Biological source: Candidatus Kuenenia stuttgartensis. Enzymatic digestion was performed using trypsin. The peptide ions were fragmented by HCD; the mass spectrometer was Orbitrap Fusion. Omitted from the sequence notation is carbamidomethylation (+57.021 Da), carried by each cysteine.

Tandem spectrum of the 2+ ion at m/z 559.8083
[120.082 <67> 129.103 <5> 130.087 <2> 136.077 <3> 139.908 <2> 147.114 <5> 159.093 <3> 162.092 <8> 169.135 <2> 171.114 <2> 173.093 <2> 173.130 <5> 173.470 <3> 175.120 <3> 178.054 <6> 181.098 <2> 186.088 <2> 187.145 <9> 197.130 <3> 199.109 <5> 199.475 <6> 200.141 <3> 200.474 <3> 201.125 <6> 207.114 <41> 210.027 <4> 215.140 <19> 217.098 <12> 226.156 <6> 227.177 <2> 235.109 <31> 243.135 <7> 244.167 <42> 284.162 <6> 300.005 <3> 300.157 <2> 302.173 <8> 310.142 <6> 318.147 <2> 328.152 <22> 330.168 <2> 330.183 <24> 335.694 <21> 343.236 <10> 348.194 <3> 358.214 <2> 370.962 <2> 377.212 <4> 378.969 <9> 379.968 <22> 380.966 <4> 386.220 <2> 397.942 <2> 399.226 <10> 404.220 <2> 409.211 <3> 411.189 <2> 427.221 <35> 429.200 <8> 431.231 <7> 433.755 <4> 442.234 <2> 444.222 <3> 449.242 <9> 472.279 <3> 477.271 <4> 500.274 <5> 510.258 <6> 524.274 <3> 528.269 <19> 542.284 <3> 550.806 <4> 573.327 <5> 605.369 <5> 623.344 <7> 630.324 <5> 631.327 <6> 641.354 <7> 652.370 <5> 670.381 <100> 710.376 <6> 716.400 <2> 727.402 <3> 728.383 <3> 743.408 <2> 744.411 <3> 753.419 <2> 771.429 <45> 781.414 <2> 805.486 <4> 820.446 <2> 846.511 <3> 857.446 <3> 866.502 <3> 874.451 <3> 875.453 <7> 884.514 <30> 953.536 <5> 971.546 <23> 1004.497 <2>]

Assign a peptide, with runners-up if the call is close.
FSLTPTEVPK
How sure: near certain
Runners-up: none close

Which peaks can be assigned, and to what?
- y1, 147.114
- y2, 244.167
- y3, 343.236
- y4, 472.279
- y5, 573.327
- y6, 670.381
- y6++, 335.694
- y7, 771.429
- y7++, 386.220
- y8, 884.514
- y9, 971.546
- b2, 235.109
- b3, 348.194
- b4, 449.242
- b8, 875.453
- y1-H2O, 129.103
- y1-NH3, 130.087
- y2-H2O, 226.156
- y6-H2O, 652.370
- y7-H2O, 753.419
- y7-H2O++, 377.212
- y8-H2O, 866.502
- y8-H2O++, 433.755
- y9-H2O, 953.536
- y9-H2O++, 477.271
- b2-H2O, 217.098
- b3-H2O, 330.183
- b4-H2O, 431.231
- b8-H2O, 857.446
- a2, 207.114
- precursor-H2O++, 550.806
- int. VP-CO, 169.135
- int. TP-CO, 171.114
- int. SL-CO, 173.130
- int. TP-H2O, 181.098
- int. LT-CO, 187.145
- int. VP, 197.130
- int. TP, 199.109
- int. SL, 201.125
- int. LT, 215.140
- int. SLT-H2O, 284.162
- int. TPT, 300.157
- int. SLT, 302.173
- int. PTE-H2O, 310.142
- int. PTE, 328.152
- int. TEV, 330.168
- int. SLTP, 399.226
- int. PTEV, 427.221
- int. TPTE, 429.200
- int. PTEVP, 524.274
- imm F, 120.082

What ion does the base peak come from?
The ion y6 accounts for m/z 670.381: the last 6 residues (PTEVPK), charge 1+.

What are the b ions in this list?
b2, b3, b4 and b8.